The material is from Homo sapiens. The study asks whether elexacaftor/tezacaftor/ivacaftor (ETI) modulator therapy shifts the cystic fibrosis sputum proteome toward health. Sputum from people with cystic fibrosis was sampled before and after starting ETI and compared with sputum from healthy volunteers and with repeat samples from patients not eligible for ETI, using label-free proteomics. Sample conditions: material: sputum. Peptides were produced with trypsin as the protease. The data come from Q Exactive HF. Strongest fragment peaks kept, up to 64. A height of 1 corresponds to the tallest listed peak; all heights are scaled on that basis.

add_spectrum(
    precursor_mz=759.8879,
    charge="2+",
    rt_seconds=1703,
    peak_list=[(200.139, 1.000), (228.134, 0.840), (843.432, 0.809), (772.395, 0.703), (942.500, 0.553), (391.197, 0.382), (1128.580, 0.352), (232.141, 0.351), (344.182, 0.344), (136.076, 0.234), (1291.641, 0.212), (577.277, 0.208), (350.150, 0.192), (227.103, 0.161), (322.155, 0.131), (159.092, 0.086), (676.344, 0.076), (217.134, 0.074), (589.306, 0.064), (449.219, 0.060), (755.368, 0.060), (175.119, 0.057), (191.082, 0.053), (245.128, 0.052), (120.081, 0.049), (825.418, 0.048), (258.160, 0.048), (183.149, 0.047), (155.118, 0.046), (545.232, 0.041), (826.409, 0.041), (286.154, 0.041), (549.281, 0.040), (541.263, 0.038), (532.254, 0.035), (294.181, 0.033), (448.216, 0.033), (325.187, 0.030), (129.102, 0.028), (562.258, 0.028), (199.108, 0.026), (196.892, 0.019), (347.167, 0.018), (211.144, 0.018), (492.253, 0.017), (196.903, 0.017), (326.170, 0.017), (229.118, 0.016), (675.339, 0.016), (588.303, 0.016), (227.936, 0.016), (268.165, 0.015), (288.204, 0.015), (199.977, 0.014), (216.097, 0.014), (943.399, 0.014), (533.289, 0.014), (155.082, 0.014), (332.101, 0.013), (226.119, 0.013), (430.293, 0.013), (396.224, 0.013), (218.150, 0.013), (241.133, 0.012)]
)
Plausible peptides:
1. (cam)-GLYWVAPLNTDGR: 0.75
2. other: 0.25
Observed mass: 1517.761 Da
Ions assigned: 136.076 -> immonium Y; 159.092 -> immonium W; 175.119 -> y1; 183.149 -> internal PL-CO; 200.139 -> a2; 211.144 -> internal PL; 216.097 -> internal NT; 228.134 -> b2; 232.141 -> y2; 258.160 -> internal WV-CO; 268.165 -> internal VAP; 286.154 -> internal WV; 322.155 -> internal YW-CO; 325.187 -> internal PLN; 347.167 -> y3; 350.150 -> internal YW; 391.197 -> b3; 396.224 -> internal APLN; 448.216 -> y4; 449.219 -> internal YWV; 541.263 -> internal PLNTD; 545.232 -> y5-NH3; 549.281 -> a4; 562.258 -> y5; 577.277 -> b4; 675.339 -> y6; 676.344 -> b5; 755.368 -> y7-NH3; 772.395 -> y7; 825.418 -> y8-H2O; 843.432 -> y8; 942.500 -> y9; 1128.580 -> y10; 1291.641 -> y11